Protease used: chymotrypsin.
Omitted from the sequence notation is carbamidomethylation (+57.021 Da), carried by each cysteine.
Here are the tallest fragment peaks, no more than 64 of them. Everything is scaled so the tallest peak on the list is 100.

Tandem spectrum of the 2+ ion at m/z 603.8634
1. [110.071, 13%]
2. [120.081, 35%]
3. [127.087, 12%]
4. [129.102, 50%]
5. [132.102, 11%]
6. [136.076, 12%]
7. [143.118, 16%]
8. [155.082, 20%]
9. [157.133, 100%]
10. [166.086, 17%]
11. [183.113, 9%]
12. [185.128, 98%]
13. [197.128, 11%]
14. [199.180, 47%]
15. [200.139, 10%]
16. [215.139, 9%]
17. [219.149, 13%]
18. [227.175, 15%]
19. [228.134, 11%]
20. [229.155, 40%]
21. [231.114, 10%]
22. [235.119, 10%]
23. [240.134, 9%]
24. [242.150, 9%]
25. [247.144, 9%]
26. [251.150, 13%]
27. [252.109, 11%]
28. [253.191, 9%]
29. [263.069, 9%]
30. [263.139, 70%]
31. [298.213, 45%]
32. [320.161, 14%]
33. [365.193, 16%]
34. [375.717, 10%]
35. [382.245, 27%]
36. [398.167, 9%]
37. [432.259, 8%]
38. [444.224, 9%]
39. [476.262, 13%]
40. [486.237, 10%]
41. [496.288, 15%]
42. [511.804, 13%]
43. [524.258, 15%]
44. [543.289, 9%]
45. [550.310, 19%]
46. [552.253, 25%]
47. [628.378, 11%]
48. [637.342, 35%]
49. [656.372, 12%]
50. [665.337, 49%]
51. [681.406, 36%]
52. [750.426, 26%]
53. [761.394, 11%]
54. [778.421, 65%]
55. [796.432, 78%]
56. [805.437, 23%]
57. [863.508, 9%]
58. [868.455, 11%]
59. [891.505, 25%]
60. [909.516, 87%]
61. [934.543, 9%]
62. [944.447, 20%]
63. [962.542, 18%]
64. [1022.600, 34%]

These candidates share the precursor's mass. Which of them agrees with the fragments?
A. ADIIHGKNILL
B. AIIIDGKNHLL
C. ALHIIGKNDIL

AIIIDGKNHLL, candidate B. Matched b and y ion counts: 2 for A, 11 for B and 5 for C.

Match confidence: 99%
Peak annotations: 132.102 is y1; 382.245 is y3; 496.288 is y4; 681.406 is y6; 796.432 is y7; 909.516 is y8; 1022.600 is y9; 511.804 is y9^2; 185.128 is b2; 298.213 is b3; 962.542 is b9; 227.175 is y2-H2O; 778.421 is y7-H2O; 891.505 is y8-H2O; 157.133 is a2; 934.543 is a9; 251.150 is HL internal; 252.109 is NH internal; 365.193 is NHL internal; 110.071 is imm(H)